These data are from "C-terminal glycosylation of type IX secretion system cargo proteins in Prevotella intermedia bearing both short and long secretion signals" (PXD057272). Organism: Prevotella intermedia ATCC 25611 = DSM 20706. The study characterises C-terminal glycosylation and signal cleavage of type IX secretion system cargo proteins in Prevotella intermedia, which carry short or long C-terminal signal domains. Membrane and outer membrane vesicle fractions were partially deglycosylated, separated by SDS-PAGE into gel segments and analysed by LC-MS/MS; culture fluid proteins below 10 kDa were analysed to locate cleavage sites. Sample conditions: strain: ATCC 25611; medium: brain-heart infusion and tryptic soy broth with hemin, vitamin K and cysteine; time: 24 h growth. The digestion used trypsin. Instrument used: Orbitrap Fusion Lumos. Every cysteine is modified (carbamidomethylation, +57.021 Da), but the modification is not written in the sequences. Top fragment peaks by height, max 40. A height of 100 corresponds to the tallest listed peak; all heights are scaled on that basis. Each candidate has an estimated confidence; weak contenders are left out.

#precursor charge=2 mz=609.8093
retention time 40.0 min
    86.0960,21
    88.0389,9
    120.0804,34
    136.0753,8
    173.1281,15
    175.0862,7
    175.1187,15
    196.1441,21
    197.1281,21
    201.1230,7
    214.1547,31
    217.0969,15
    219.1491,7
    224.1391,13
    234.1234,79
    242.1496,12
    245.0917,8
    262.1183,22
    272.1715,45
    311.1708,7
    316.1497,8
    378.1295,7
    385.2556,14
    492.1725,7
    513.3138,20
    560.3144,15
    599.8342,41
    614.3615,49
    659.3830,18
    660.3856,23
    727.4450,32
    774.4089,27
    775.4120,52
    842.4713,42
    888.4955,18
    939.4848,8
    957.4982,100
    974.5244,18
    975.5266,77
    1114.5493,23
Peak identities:
y1 +R	175.1187
y2 +P	272.1715
y3 +I	385.2556
y4 +Q	513.3138
y5 +T	614.3615
y6 +L	727.4450
y7 +D	842.4713
y8 +D	957.4982
b2 +NF	262.1183
b4 +DD	492.1725
y8-H2O	939.4848
b2-NH3	245.0917
a2	234.1234
internal-QI-CO	214.1547
internal-QI	242.1496
internal-FDD	378.1295
imm(L/I)	86.0960
imm(D)	88.0389
imm(F)	120.0804
Peptide: NFDDLTQIPR
Probability: 99%
Lower-ranked matches: none found
Modified residues: none
Molecular formula: C53H83N15O18
Error: -0.0 ppm
Intensity explained: 56%
Cleavages seen: 8 of 9
Observed mass: 1217.604 Da